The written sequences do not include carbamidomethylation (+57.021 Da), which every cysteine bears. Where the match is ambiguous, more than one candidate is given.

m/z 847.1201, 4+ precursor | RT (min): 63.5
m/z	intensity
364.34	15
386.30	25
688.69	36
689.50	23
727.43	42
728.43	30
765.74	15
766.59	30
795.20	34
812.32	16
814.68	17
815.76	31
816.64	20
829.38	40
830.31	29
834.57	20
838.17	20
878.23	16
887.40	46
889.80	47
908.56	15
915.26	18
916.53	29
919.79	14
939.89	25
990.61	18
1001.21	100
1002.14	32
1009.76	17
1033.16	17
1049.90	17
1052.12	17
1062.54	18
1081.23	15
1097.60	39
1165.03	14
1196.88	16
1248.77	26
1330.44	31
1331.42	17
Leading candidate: KYNMRVEDYEPYPDDGMGYGDYPMLPNR
Confidence: good, 90%
Modified residues: none
Chemical formula: C149H213N37O48S3
Error: -0.4 ppm
Matched intensity: 37%
Bond coverage: 8 of 27
Protein: NADH dehydrogenase [ubiquinone] 1 beta subcomplex subunit 8, mitochondrial (Ndufb8, B2RYS8)
Position in protein: 54-81
Order not shown by the fragments: K1-Y12, P13-G18, G20-D21, M24-L25, N27-R28
Matched peaks:
  386.30 y3
  727.43 y6
  364.34 y6 2+
  1062.54 y9
  795.20 b12 2+
  1081.23 b18 2+
  1248.77 b21 2+
  1330.44 b22 2+
  887.40 b22 3+
  919.79 b23 3+
  1001.21 b25 3+
  1033.16 b26 3+

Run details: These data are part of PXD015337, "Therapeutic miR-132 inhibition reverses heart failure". The biological source of the sample is Rattus norvegicus. Experimental condition: material: neonatal rat cardiomyocytes, membrane protein fraction. The protein sample was treated with trypsin for digestion. Run on Orbitrap Fusion Lumos. Fragment tolerance: 0.5 m/z.